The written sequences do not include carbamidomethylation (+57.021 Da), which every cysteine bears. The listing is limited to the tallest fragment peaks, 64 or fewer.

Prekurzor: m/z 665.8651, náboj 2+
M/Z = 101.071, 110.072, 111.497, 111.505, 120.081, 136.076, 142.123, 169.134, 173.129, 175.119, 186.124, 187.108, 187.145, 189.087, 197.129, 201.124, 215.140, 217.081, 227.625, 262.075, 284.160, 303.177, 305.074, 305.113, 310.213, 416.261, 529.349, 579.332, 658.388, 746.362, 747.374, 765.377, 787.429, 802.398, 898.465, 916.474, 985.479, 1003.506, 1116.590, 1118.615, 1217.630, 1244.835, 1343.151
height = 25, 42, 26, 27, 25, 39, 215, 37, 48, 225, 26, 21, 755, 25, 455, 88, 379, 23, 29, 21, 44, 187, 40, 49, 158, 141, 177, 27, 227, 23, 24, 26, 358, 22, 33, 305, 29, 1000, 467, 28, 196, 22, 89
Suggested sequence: ITLSEEELIQR
Certainty: confident, 99%
Close rivals: none
Molecular formula: C57H99N15O21; Theoretical neutral mass: 1329.7140 Da; Precursor error: +1.2 ppm; Explained intensity: 85%; Protein match: Importin N-terminal domain-containing protein (SMACR_00993, A0A8S8ZHG6); Position in protein: 164-174; Taxon: Sordaria macrospora; Stretches of unproven order: none
Fragment assignments:
101.07: Q immonium
173.13: internal LS-CO
175.12: y1
187.15: a2
189.09: internal SE-CO
197.13: b2-H2O
201.12: internal LS
215.14: b2
217.08: internal SE
303.18: y2
310.21: b3-H2O
416.26: y3
529.35: y4
658.39: y5
787.43: y6
898.47: y7-H2O
916.47: y7
1003.51: y8
1116.59: y9
1217.63: y10

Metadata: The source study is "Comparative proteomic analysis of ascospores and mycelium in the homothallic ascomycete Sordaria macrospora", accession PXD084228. The sample under study is from Sordaria macrospora. Sample conditions: genotype: wild type; medium: SWG medium. The sample was digested using trypsin. Note that the data were acquired on Q Exactive HF with HCD fragmentation.